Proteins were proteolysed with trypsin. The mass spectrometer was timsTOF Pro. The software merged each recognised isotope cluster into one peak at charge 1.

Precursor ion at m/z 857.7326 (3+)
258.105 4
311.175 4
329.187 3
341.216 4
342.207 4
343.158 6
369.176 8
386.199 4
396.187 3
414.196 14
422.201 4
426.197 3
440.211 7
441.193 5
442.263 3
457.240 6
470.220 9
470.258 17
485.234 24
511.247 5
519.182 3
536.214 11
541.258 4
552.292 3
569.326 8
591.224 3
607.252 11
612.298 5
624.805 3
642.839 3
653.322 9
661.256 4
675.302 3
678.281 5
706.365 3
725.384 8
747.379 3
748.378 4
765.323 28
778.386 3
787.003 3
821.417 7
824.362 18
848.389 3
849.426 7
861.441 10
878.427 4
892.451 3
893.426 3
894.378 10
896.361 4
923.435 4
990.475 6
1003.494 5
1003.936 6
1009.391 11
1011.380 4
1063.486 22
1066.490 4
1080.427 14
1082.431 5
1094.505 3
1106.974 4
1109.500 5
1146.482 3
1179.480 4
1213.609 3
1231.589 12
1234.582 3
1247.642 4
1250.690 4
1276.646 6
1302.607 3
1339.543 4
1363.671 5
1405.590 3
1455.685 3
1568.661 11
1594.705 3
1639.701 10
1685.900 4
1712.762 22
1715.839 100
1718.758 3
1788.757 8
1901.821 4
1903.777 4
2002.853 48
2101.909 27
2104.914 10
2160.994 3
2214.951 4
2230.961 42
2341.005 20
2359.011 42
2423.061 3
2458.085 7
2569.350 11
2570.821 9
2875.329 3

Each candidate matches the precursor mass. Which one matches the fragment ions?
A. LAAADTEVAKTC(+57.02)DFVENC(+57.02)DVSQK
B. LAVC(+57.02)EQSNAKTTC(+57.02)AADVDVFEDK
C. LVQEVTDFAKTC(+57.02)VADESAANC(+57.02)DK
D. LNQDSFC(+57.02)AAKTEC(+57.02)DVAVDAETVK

C, sequence LVQEVTDFAKTC(+57.02)VADESAANC(+57.02)DK. Matched b and y fragment ions: 2 for A, 1 for B, 21 for C and 1 for D.

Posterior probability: 99%
Matched peaks: 536.214 y4; 607.252 y5; 678.281 y6; 765.323 y7; 894.378 y8; 1009.391 y9; 1080.427 y10; 1179.480 y11; 1339.543 y12; 1568.661 y14; 1639.701 y15; 1901.821 y17; 2002.853 y18; 2101.909 y19; 2230.961 y20; 2359.011 y21; 2458.085 y22; 341.216 b3; 470.258 b4; 569.326 b5; 1003.494 b9; 519.182 y4-NH3; 661.256 y6-NH3; 1106.974 y20-H2O^2+; 2341.005 y21-H2O; 1066.490 b20-H2O^2+; 442.263 a4